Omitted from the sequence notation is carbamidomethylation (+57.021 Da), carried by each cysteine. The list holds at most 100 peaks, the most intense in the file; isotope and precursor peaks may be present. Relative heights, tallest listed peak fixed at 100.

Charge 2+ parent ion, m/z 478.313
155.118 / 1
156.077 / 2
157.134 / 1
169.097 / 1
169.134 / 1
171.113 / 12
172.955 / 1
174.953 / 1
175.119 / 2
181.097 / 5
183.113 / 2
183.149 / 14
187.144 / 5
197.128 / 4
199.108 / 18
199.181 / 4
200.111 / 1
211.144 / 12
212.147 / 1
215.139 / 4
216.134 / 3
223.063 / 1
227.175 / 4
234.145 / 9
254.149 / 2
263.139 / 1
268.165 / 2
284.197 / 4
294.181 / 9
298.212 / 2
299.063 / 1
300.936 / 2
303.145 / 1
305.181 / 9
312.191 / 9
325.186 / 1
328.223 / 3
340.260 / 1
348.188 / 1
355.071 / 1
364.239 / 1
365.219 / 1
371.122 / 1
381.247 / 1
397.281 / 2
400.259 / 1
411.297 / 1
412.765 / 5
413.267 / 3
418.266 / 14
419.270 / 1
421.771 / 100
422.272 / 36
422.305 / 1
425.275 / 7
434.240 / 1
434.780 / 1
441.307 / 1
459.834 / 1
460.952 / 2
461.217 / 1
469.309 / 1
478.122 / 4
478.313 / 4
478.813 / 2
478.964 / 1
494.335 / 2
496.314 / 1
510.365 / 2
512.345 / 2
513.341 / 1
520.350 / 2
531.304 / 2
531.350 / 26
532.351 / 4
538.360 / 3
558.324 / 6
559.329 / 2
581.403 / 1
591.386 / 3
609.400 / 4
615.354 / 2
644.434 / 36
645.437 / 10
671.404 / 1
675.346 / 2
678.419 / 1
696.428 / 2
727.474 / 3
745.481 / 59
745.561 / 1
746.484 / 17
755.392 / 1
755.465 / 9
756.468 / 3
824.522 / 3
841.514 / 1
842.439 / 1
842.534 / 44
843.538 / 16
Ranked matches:
#1 IPTILLASK (confidence 0.99)
Molecular formula: C45H82N10O12
Calculated mass: 954.6114 Da
Matched intensity: 87%
Backbone bonds with an ion: 7 of 8
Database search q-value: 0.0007
Measured neutral mass: 954.611 Da
Residues whose order the peaks leave open: S8-K9
Ion assignments:
mz,ion
171.11,PT-CO internal
181.10,PT-H2O internal
183.15,a2
187.14,TI-CO internal
197.13,TI-H2O internal
199.11,PT internal
199.18,IL-CO internal
200.11,PT internal isotope
211.14,b2
212.15,b2 isotope
215.14,TI internal
216.13,y2-H2O
227.18,IL internal
234.15,y2
284.20,a3
294.18,b3-H2O
298.21,LLA internal
305.18,y3
312.19,b3
328.22,TIL internal
340.26,ILL internal
364.24,y7-H2O²⁺
397.28,a4
400.26,y4-H2O
411.30,ILLA internal
412.77,y8-H2O²⁺
413.27,y8-H2O²⁺ isotope
418.27,y4
419.27,y4 isotope
421.77,y8²⁺
422.27,y8²⁺ isotope
425.28,b4
441.31,TILL internal
469.31,parent-H2O²⁺
478.31,parent²⁺
478.81,parent²⁺ isotope
510.37,a5
513.34,y5-H2O
520.35,b5-H2O
531.35,y5
532.35,y5 isotope
538.36,b5
609.40,PTILLA internal
644.43,y6
645.44,y6 isotope
727.47,y7-H2O
745.48,y7
746.48,y7 isotope
824.52,y8-H2O
842.53,y8
843.54,y8 isotope

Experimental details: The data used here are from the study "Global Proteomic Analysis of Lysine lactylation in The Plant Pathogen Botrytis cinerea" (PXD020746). Mycelia grown in YEPD, lysed in urea buffer, TCA/acetone precipitated, trypsin digested, high-pH reverse-phase fractionated, anti-lactyllysine immunoaffinity enriched; nanoLC C18 reversed-phase, Q Exactive Orbitrap data-dependent MS/MS. Conditions of this sample: organism: Botrytis cinerea; strain: B05.10; material: mycelium; genotype: wild type; medium: YEPD; extract: anti-lactyllysine enriched tryptic peptides. Digestion: trypsin. The mass spectrometer used was Q Exactive HF, with HCD as the fragmentation method.